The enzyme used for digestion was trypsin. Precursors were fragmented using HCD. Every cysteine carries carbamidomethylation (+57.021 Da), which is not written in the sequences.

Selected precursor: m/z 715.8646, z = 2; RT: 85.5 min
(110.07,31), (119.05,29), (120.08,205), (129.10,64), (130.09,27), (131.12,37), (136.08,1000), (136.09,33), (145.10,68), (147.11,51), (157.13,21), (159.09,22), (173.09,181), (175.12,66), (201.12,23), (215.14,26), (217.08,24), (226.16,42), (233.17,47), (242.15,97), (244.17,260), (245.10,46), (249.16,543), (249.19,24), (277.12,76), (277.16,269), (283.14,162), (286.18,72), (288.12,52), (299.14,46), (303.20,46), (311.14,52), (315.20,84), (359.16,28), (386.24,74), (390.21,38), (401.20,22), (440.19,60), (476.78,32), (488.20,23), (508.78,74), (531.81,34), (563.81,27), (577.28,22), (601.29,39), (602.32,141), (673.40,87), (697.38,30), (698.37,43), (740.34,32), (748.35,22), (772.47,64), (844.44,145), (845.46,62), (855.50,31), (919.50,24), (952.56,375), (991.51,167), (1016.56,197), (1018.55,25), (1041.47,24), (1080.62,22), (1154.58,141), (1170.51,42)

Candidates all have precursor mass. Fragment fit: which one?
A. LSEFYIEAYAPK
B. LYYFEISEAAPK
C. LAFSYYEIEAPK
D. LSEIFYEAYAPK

LYYFEISEAAPK, choice B. b and y ions matched: 4 for A, 9 for B, 3 for C and 4 for D.

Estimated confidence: 99%
Marked peaks:
ion	m/z
immonium Y	136.08
a2	249.16
b2	277.16
y2	244.17
immonium F	120.08
y9	991.51
internal YF-CO	283.14
y8	844.44
y6	602.32
y10	1154.58
y3	315.20
internal FE	277.12
y4	386.24
y1-H2O	129.10
internal YFE	440.19
internal YF	311.14
internal SEA	288.12
y1	147.11
y7-NH3	698.37
y2-H2O	226.16
internal FEI	390.21
internal SEAA	359.16
y1-NH3	130.09
internal SE	217.08
internal IS	201.12
internal ISEA	401.20
Probable co-eluting peptide: TALQPM[Oxidation]VSALNIR, 2+, precursor 715.40. Ions: b2 173.09, y1 175.12, b3 286.18, y6 673.40, y7 772.47, y8 919.50, y9 1016.56